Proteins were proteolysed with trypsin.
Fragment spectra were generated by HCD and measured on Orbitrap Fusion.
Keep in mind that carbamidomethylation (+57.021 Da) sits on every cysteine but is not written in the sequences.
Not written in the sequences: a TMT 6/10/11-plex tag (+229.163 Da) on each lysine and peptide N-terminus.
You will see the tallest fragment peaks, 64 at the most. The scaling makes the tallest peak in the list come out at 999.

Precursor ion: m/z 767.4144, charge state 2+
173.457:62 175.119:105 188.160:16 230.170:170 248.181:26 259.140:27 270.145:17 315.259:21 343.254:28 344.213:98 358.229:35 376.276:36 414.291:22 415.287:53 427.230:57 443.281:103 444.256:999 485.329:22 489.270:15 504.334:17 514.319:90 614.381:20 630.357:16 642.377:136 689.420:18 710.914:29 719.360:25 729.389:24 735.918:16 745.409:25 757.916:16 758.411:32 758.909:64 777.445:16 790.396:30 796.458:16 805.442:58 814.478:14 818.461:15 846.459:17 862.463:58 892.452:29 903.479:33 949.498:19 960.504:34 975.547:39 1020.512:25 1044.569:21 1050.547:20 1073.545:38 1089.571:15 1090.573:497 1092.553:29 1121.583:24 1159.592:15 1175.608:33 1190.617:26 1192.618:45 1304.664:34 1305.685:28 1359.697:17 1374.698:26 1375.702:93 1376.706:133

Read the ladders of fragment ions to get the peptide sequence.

For precursor m/z 767.4144 and charge 2+: neutral mass 1532.814 Da.

Start at 19.018 (water plus a proton) and follow the y series from the C-terminus:
y1 175.119: +156.101 = R
y? 444.256: +269.137 = a gap of unknown composition
y? 729.389: +285.133 = maybe E + R, or V + W; order not shown
y? 892.452: +163.063 = Y
y? 1020.512: +128.060 = Q
y? 1190.617: +170.105 = maybe A + V, or G + L/I; order not shown
Beyond the last y ion, up to the whole peptide (MH+): 343.20 = N with the terminal +229.16

From a start of one proton (1.007), the b ions read from the N-terminal end:
b1 344.213: +343.206 = N with the terminal +229.16
b2 443.281: +99.068 = V
b3 514.319: +71.038 = A
b4 642.377: +128.058 = Q
b5 805.442: +163.065 = Y
b6 862.463: +57.021 = G
b7 975.547: +113.084 = L/I
b8 1090.573: +115.026 = D

What the steps support is NVAQYGLD<gap 269.137>R; they leave the rest open. Any L could be I.

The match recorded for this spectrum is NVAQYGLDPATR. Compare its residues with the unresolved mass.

PAT accounts for the 269.137 gap (calc. 269.138).
Total: 1532.815 Da calculated, 1532.814 Da from the precursor.

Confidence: 0.99
Peak identities: {"175.119": "y1", "230.170": "intact tag", "259.140": "y2-NH3", "270.145": "internal PAT", "344.213": "b1", "415.287": "a2", "427.230": "y4-NH3", "443.281": "b2", "444.256": "y4", "514.319": "b3", "614.381": "a4", "642.377": "b4", "729.389": "y7", "758.411": "parent-H2O++", "777.445": "a5", "805.442": "b5", "862.463": "b6", "892.452": "y8", "975.547": "b7", "1020.512": "y9", "1073.545": "b8-NH3", "1090.573": "b8", "1190.617": "y11"}
Probable co-eluting peptide: IAATMENAQK [z=2] - y1 376.276, b2 414.291, b3 485.329, y2 504.334, y5 818.461, b6 846.459, y6 949.498, b7 960.504, y7 1050.547, y8 1121.583, b9 1159.592, y9 1192.618